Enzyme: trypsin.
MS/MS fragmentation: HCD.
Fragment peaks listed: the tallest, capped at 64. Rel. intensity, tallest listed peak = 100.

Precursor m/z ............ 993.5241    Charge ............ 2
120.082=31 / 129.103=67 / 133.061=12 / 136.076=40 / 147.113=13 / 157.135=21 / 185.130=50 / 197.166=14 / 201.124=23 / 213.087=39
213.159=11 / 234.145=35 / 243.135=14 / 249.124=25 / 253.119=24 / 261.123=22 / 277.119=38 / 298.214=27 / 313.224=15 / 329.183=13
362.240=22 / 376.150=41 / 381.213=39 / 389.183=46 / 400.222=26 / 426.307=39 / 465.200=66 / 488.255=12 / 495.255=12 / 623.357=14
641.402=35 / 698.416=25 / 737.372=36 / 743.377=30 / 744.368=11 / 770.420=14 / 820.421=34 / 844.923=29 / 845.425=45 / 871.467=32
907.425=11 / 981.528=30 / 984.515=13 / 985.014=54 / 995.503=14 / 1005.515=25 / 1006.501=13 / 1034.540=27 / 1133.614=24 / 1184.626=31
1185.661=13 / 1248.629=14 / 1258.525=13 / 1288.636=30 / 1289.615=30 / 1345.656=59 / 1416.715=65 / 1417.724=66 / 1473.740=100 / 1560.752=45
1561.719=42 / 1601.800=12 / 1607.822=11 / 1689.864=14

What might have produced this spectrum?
{"KALLSGAGPADVYTFNFSK": "99%"}

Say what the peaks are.
120.082	immonium F
129.103	y1-H2O
136.076	immonium Y
147.113	y1
234.145	y2
298.214	internal ALL
313.224	b3
329.183	internal LSGA
381.213	y3
426.307	b4
495.255	y4
641.402	b7
698.416	b8
743.377	y6
981.528	b11
984.515	parent-H2O(2+)
985.014	parent-NH3(2+)
1005.515	y8
1288.636	y11
1345.656	y12
1560.752	y15

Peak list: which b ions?
b3, b4, b7, b8 and b11.